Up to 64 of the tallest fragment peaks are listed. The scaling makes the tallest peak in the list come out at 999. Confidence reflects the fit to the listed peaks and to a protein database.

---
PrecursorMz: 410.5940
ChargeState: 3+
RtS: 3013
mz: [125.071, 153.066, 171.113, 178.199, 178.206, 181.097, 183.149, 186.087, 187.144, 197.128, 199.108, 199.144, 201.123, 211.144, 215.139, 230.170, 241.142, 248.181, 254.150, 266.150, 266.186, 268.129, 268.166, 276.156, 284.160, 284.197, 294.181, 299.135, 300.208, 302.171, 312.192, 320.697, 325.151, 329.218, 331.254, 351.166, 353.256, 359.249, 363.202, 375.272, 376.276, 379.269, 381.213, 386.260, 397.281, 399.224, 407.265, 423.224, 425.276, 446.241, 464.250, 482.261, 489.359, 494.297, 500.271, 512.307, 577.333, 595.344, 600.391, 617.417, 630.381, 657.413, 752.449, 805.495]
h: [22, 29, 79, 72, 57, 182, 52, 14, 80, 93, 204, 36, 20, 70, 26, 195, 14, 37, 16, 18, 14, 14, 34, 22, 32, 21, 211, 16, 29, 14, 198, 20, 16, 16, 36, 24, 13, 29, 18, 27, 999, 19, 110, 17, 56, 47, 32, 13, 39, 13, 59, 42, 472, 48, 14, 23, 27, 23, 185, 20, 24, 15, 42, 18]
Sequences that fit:
- IPTISTQLK[+229.1629], 0.99
Modifications: a TMT 6/10/11-plex tag on K9; Elemental formula: C53[13C]4H101N12[15N]O16; Calculated monoisotopic mass: 1228.7594 Da; Source protein: Vinculin (Vcl, Q64727); Observed mass: 1228.760 Da; Residues whose order the peaks leave open: I1-P2
Assigned peaks: int PT-CO 171.113, int PT-H2O 181.097, a2 183.149, int TI-CO 187.144, int TI-H2O 197.128, int PT 199.108, int IS 201.123, b2 211.144, int TI 215.139, cleaved tag 230.170, int TIS-H2O 284.160, a3 284.197, b3-H2O 294.181, int TIS 302.171, b3 312.192, y1-NH3 359.249, y1 376.276, a4 397.281, int PTIS 399.224, b4-H2O 407.265, b4 425.276, y2 489.359, b5-H2O 494.297, int PTIST 500.271, b5 512.307, b6-H2O 595.344, y3-NH3 600.391, y3 617.417, y5 805.495

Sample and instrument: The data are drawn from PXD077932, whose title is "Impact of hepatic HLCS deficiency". Sample species: Mus musculus. The sample: run type: fraction series; material: liver; genotype: Hlcs floxed; time: 24 h fasted; tmt mix: eGFP-injected control and iCre-injected Hlcs liver knockout; fraction: 3. The protease used was trypsin. Run on Orbitrap Fusion Lumos, fragmented with HCD.